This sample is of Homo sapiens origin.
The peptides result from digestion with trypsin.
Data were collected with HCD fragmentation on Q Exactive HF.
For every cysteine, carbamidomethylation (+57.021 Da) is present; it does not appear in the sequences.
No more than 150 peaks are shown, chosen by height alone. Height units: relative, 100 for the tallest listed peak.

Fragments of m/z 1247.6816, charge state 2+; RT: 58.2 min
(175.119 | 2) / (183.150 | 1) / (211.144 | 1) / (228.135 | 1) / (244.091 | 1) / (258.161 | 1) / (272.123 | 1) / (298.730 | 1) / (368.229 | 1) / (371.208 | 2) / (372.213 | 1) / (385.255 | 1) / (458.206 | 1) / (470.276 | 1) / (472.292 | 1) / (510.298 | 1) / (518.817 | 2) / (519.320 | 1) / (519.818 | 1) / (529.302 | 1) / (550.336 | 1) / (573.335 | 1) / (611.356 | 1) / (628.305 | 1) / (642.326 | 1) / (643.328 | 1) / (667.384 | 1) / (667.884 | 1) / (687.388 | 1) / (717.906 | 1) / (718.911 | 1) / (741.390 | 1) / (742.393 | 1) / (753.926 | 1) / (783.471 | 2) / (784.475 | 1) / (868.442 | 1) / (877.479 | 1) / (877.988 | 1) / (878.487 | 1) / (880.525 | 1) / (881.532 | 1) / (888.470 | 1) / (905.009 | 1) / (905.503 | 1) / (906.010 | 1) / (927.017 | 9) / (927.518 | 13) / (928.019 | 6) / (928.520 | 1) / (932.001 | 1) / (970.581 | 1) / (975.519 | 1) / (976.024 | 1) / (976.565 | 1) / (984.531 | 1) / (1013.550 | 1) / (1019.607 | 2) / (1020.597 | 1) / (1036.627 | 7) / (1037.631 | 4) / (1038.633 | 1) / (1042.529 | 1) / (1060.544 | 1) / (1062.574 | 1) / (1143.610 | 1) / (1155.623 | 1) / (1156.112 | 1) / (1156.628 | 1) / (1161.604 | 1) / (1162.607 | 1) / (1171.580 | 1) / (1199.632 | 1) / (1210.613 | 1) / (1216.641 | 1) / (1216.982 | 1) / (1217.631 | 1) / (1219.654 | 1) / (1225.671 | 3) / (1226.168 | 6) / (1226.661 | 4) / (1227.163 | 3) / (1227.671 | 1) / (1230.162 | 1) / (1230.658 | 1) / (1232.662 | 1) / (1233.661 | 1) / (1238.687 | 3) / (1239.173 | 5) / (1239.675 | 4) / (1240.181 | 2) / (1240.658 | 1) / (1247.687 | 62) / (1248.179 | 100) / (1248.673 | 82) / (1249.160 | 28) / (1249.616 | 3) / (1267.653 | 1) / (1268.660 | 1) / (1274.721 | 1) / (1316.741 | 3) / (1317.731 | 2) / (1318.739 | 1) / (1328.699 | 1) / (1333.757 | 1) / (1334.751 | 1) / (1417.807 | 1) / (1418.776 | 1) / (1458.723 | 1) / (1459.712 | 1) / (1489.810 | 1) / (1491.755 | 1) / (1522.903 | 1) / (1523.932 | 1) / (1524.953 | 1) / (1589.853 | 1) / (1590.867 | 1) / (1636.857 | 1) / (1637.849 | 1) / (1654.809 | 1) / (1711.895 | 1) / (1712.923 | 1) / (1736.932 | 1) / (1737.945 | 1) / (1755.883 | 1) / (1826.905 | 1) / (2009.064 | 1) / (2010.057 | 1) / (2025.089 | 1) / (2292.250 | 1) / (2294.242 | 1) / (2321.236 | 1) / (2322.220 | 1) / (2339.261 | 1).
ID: LAWVGDVFTATPAEPRPLTSPLR
Confidence in the match: 99%
Modified residues: none; Elemental formula: C115H180N30O32; Theoretical neutral mass: 2493.3380 Da; Mass error: +4.3 ppm; Bond coverage: 15 of 22; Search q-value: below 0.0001; Neutral mass: 2493.349 Da; Order taken from the database: L1-A2, T9-A10, P12-E14, P15-R16, P17-L18, P21-L22
Annotation: y17^2+ iso1 at 927.518, y17^2+ at 927.017, y9 at 1036.627, y17^2+ iso2 at 928.019, p-17^2+ at 1239.173, y9 iso1 at 1037.631, p-17^2+ iso1 at 1239.675, y12-17 at 1316.741, p-18^2+ at 1238.687, y1 at 175.119, y7 at 783.471, y9-17 at 1019.607, b3 at 371.208, p-17^2+ iso2 at 1240.181, y9 iso2 at 1038.633, y12^2+ iso1 at 667.884, y17^2+ iso3 at 928.520, y15-17 at 1589.853, b6 at 642.326, y16-17 at 1736.932, y12^2+ at 667.384, y7 iso1 at 784.475, y12 iso1 at 1334.751, y3 at 385.255, b7 at 741.390, b10-18 at 1042.529, y12 at 1333.757, b11 at 1161.604, y16-17 iso1 at 1737.945, internal WVGD at 458.206, y16^2+ at 877.479, b16 at 1711.895, y15-17 iso1 at 1590.867, y20^2+ at 1062.574, b14 at 1458.723, b4 at 470.276, y4 at 472.292, b8 at 888.470, b10 at 1060.544, y18-18^2+ at 975.519, b11 iso1 at 1162.607, y19 at 2025.089, y21^2+ at 1155.623, y13^2+ at 717.906, b6 iso1 at 643.328, y18-18^2+ iso1 at 976.024, y5 at 573.335, b7 iso1 at 742.393, y18^2+ at 984.531, y16^2+ iso1 at 877.988, y16^2+ iso2 at 878.487, y3-17 at 368.229, b3 iso1 at 372.213, internal VGD at 272.123, internal PL-28 at 183.150, internal PL at 211.144